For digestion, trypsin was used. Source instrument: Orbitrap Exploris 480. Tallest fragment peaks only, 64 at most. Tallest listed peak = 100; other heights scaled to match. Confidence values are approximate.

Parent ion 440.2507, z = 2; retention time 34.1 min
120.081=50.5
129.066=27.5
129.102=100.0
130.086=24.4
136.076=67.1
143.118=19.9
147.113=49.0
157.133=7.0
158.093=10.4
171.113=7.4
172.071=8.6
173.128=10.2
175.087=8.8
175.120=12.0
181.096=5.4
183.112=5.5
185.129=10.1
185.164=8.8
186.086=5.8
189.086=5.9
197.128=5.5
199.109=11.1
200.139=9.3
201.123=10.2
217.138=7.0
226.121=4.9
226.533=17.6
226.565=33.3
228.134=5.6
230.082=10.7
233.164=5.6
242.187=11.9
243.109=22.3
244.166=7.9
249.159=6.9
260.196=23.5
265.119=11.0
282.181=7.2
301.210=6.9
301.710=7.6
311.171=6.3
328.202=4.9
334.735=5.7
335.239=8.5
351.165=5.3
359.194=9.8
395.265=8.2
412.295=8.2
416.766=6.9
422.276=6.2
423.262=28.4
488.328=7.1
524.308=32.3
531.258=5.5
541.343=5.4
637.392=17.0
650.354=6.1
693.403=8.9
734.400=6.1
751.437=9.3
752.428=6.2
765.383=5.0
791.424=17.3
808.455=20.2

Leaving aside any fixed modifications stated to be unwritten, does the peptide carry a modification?
No.

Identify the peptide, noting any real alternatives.
- AGNLTYLK: 99%

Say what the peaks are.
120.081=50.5 unassigned
129.066=27.5 b2
129.102=100.0 y1-H2O
130.086=24.4 y1-NH3
136.076=67.1 immonium Y
143.118=19.9 unassigned
147.113=49.0 y1
157.133=7.0 unassigned
158.093=10.4 unassigned
171.113=7.4 unassigned
172.071=8.6 unassigned
173.128=10.2 unassigned
175.087=8.8 unassigned
175.120=12.0 unassigned
181.096=5.4 unassigned
183.112=5.5 unassigned
185.129=10.1 unassigned
185.164=8.8 unassigned
186.086=5.8 unassigned
189.086=5.9 unassigned
197.128=5.5 unassigned
199.109=11.1 unassigned
200.139=9.3 unassigned
201.123=10.2 unassigned
217.138=7.0 unassigned
226.121=4.9 unassigned
226.533=17.6 unassigned
226.565=33.3 unassigned
228.134=5.6 unassigned
230.082=10.7 unassigned
233.164=5.6 unassigned
242.187=11.9 y2-H2O
243.109=22.3 b3
244.166=7.9 unassigned
249.159=6.9 unassigned
260.196=23.5 y2
265.119=11.0 unassigned
282.181=7.2 unassigned
301.210=6.9 unassigned
301.710=7.6 unassigned
311.171=6.3 unassigned
328.202=4.9 unassigned
334.735=5.7 unassigned
335.239=8.5 unassigned
351.165=5.3 unassigned
359.194=9.8 unassigned
395.265=8.2 unassigned
412.295=8.2 unassigned
416.766=6.9 unassigned
422.276=6.2 unassigned
423.262=28.4 y3
488.328=7.1 unassigned
524.308=32.3 y4
531.258=5.5 unassigned
541.343=5.4 unassigned
637.392=17.0 y5
650.354=6.1 unassigned
693.403=8.9 unassigned
734.400=6.1 unassigned
751.437=9.3 y6
752.428=6.2 unassigned
765.383=5.0 unassigned
791.424=17.3 y7-NH3
808.455=20.2 y7